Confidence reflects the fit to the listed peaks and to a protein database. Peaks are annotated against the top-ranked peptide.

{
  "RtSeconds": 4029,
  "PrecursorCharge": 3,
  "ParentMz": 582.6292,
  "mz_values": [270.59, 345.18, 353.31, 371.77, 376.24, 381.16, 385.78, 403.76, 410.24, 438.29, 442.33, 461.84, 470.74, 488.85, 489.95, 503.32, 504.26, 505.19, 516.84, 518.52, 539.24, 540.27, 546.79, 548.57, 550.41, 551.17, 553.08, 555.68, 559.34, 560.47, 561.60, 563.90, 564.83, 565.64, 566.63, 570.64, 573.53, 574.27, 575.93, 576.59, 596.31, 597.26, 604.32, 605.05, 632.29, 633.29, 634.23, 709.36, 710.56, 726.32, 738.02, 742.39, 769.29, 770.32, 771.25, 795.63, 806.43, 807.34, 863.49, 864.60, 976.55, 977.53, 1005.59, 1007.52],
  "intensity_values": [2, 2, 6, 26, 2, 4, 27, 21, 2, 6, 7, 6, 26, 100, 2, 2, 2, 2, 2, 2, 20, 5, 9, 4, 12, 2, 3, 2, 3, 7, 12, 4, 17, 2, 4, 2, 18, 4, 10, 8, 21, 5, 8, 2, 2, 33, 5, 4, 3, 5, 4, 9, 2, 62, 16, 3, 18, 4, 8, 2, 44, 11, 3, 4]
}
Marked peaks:
b1: 345.18
b6²⁺: 385.78
y8²⁺: 403.76
b8²⁺: 470.74
y10²⁺: 488.85
y5: 539.24
y5 13C: 540.27
b10²⁺: 575.93
y6: 596.31
y6 13C: 597.26
b11²⁺: 604.32
b5: 633.29
b5 13C: 634.23
b14²⁺: 738.02
a6: 742.39
b6: 770.32
b6 13C: 771.25
y8: 806.43
y8 13C: 807.34
y9: 863.49
y9 13C: 864.60
y10: 976.55
y10 13C: 977.53
Likeliest peptide: (+229.16)-DGSSGHP(+15.99)GPIGPP(+15.99)GPR
Match confidence: more likely than not
Runners-up: none

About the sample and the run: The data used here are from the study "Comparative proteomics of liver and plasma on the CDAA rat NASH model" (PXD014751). The sample is from Rattus norvegicus. Recorded for this sample: strain: Han Wistar (RjHan:WI); time: 12 weeks on diet; diet: CDAA and CSAA animals mixed in one TMT plex. Cleaved with trypsin. Acquisition details: instrument Orbitrap Fusion Lumos, fragmentation CID. MS2 resolution: low (0.5 m/z tolerance).